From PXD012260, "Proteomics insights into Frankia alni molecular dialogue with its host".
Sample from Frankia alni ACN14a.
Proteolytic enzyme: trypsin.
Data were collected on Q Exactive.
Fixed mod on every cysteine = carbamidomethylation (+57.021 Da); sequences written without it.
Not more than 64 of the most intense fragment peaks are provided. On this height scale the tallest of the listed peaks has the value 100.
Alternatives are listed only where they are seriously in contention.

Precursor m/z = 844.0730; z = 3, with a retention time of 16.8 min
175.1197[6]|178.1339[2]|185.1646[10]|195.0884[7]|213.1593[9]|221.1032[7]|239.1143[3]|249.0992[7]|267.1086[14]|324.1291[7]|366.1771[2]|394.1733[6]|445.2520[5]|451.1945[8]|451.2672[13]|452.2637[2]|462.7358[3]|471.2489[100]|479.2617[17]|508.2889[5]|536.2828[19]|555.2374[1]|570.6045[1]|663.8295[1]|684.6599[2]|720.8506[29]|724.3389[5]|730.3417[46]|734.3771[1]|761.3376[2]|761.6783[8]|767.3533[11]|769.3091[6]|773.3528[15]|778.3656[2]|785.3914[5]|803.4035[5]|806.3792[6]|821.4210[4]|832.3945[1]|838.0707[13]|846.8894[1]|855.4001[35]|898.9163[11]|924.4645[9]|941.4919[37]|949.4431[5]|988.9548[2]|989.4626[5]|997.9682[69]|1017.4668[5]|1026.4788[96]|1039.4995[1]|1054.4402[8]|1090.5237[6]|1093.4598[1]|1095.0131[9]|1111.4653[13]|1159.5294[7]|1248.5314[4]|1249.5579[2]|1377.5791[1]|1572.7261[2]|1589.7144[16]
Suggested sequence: IVEHGPTSPGDNGAAADPNREQAAR (confidence 99%)
Modified residues: none | Error: +0.6 ppm | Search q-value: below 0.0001 | From protein: non-specific serine/threonine protein kinase (FRAAL6867, Q0RAQ0) | Residues: 80-104 | Residues the ladder does not order: P9-G10, G13-D17, P18-E21, Q22-A24
Peak annotations: y1+ (175.1197), a2+ (185.1646), HG internal (195.0884), b2+ (213.1593), EH-CO internal (239.1143), EH-H2O internal (249.0992), EH internal (267.1086), EHG internal (324.1291), VEH internal (366.1771), y4+ (445.2520), a4+ (451.2672), y8-NH3++ (462.7358), y8++ (471.2489), b4+ (479.2617), a5+ (508.2889), b5+ (536.2828), PTSPGD internal (555.2374), y13++ (663.8295), y14++ (720.8506), y22+++ (730.3417), b7+ (734.3771), y23+++ (773.3528), y15++ (778.3656), b8-H2O+ (803.4035), y24+++ (806.3792), b8+ (821.4210), p-H2O+++ (838.0707), y17-NH3++ (846.8894), y17++ (855.4001), y18++ (898.9163), y8-NH3+ (924.4645), y8+ (941.4919), y19++ (949.4431), y20-H2O++ (988.9548), y20-NH3++ (989.4626), y20++ (997.9682), y21-H2O++ (1017.4668), y21++ (1026.4788), y9-NH3+ (1039.4995), b11+ (1090.5237), y22++ (1095.0131), y23++ (1159.5294), b17+ (1589.7144)